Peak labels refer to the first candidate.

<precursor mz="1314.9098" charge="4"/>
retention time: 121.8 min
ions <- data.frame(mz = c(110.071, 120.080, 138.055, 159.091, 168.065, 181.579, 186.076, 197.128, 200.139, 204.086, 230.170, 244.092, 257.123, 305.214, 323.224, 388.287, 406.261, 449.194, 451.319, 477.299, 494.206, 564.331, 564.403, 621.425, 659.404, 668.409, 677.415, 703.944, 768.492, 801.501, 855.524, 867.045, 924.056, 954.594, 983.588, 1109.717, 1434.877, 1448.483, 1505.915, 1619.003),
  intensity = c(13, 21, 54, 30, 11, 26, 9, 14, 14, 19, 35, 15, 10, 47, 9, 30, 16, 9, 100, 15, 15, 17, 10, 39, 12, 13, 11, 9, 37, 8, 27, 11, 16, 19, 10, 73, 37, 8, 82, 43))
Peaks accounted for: 451.32 y1, 564.40 y2, 621.43 y3, 768.49 y4, 855.52 y5, 983.59 y6, 406.26 b1, 477.30 b2, 564.33 b3, 677.42 b4, 1109.72 b5, 668.41 b7 2+, 1434.88 b8, 1505.92 b9, 1619.00 b10, 924.06 b12 2+, 659.40 b4-H2O, 244.09 int(QD), 257.12 int(QQ), 120.08 Imm-F, 159.09 Imm-W, 305.21 intact tag
Top hit: [+304.2071]-TASIK[+304.2071]PEVALLDTQDMENMSDDDGWEFVNLGDQQSFGIK[+304.2071] [probable, 90%]
PTMs: a TMTpro tag on the N-terminus, a TMTpro tag on K5 and a TMTpro tag on K39 | Formula: C211[13C]21H362N50[15N]6O77S2 | Calculated mass: 5255.6100 Da | Precursor error: +0.0 ppm | Explained intensity: 69% | Backbone bonds with an ion: 16 of 38 | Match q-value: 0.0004 | From protein: Importin-5 (Ipo5, Q8BKC5) | Order taken from the database: P6-E7, L11-D12, T13-Q33

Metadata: Sample organism: Mus musculus. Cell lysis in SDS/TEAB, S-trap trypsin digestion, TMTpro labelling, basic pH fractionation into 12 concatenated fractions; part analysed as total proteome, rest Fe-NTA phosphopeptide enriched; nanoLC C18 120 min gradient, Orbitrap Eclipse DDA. Recorded for this sample: material: chondrocytes; extract: total protein (unenriched); fraction: 01. Proteolysis: trypsin.